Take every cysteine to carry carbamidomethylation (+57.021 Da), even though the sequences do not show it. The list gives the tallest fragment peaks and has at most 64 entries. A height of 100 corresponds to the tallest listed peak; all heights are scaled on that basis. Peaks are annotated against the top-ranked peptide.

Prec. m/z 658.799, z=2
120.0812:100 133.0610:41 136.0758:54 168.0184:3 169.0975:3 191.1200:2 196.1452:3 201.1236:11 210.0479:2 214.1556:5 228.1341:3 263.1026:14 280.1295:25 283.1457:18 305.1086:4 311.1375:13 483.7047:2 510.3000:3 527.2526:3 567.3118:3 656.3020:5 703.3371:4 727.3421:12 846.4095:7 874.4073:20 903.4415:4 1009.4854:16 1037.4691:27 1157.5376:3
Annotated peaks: 133.0610 y_1 +N; 280.1295 y_2 +F; 527.2526 b_5; 656.3020 b_6 +E; 727.3421 b_7 +A; 874.4073 b_8 +F; 1037.4691 b_9 +Y; 263.1026 y_2-NH3; 846.4095 a_8; 283.1457 int FY-CO; 311.1375 int FY; 120.0812 Imm-F; 136.0758 Imm-Y
Assignment: GRTPDEAFYFN
Conf.: 99%
Theoretical neutral mass: 1315.5833 Da
Bonds covered: 6 of 10
Organism: Verticillium dahliae
Order taken from the database: G1-D5

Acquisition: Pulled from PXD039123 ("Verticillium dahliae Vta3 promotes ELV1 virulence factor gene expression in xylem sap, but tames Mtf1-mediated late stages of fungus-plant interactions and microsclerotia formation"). Sample source (organism): Verticillium dahliae JR2. Sample details: strain: JR2; material: mycelium; medium: potato dextrose medium; time: 5 days growth; extract: GFP-Trap pull-down eluate. Digestion: trypsin. The instrument was Q Exactive HF. Charge deconvolution was applied to those fragments whose charge was readable.